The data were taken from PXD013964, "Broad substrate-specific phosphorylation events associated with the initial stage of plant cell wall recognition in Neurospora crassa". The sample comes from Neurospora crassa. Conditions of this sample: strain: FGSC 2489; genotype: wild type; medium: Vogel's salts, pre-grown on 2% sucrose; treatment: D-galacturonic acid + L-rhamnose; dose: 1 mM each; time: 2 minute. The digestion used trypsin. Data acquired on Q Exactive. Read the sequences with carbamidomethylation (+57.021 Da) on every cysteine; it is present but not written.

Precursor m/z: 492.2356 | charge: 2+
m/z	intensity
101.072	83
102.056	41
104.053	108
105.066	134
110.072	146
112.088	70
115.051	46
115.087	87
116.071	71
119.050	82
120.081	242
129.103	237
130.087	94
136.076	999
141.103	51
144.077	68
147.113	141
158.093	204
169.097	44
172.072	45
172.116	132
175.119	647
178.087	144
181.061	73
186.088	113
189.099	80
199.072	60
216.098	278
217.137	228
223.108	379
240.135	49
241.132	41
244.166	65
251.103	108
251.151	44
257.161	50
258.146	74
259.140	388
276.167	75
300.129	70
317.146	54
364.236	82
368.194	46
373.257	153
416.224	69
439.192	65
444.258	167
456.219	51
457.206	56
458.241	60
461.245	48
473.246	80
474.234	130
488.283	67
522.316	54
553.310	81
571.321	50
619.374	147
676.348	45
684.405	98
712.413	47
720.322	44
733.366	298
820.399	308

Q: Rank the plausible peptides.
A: YSGGMDVVR
Estimated probability: 99%

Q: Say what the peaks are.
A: immonium Y (136.076), y1 (175.119), a2 (223.108), y8 (820.399), y7 (733.366), y1-17 (158.093), y3 (373.257), immonium M (104.053), b2 (251.103), immonium R-17 (112.088), y4 (488.283), y2-17 (257.161), internal GG (115.051), y6 (676.348)

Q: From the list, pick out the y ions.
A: y1, y3, y4, y6, y7 and y8.

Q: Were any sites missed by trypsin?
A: None.

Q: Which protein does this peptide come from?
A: Carnitine/acyl carnitine carrier (NCU07263, Q7S952), residues 191 to 199.